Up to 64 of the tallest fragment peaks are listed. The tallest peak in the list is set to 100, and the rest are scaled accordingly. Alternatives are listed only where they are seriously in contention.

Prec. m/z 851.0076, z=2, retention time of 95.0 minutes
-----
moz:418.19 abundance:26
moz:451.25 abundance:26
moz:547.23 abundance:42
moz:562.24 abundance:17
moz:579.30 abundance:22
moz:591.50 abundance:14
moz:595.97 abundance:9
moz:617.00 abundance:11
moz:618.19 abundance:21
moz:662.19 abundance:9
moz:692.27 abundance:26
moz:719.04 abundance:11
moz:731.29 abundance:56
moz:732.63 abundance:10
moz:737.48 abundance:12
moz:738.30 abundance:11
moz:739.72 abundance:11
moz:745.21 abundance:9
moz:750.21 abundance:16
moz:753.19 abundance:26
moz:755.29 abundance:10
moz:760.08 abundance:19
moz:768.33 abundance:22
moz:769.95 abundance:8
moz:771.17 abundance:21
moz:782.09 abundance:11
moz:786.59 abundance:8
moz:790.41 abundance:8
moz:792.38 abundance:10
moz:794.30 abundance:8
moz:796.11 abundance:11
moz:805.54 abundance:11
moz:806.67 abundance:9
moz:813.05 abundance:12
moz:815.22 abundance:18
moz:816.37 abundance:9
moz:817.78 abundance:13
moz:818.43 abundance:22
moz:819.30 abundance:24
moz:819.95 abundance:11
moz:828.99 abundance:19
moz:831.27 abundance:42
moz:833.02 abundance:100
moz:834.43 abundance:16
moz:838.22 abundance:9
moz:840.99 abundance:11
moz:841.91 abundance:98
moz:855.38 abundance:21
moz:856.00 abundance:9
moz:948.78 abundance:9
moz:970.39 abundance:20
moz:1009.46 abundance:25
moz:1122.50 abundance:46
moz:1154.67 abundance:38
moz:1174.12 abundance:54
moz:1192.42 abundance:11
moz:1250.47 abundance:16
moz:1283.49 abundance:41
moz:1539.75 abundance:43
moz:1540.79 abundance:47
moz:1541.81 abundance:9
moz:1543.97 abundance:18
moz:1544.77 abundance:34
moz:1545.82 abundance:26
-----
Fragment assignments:
- 418.19: b_1
- 451.25: y_1
- 547.23: b_2
- 562.24: y_2-NH3
- 579.30: y_2
- 618.19: b_3
- 692.27: y_3
- 731.29: b_4
- 818.43: a_5
- 841.91: precursor-H2O^2
- 855.38: y_4
- 970.39: y_5
- 1009.46: b_6
- 1122.50: b_7
- 1154.67: y_7
- 1250.47: b_8
- 1283.49: y_8
Best candidate: (tmtpro)-LEALDYLQK(tmtpro), 0.99
Modifications: a TMTpro tag on the N-terminus and a TMTpro tag on K9
Theoretical neutral mass: 1700.0006 Da
Cleavages seen: 8 of 8
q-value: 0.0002
Protein's organism: Homo sapiens
Residues whose order the peaks leave open: none

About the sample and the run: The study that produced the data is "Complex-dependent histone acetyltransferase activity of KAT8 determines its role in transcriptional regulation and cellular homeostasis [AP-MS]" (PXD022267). Sample species: Homo sapiens. Recorded for this sample: strain: THP-1; material: cells, anti-FLAG immunoprecipitate; treatment: anti-FLAG pull-down; mixed bait: parental, FLAG-KANSL2, FLAG-KANSL3, FLAG-KAT8. Protease: trypsin. Spectra were recorded on Orbitrap Fusion Lumos using CID fragmentation. The fragment scans are low resolution (about ±0.5 m/z).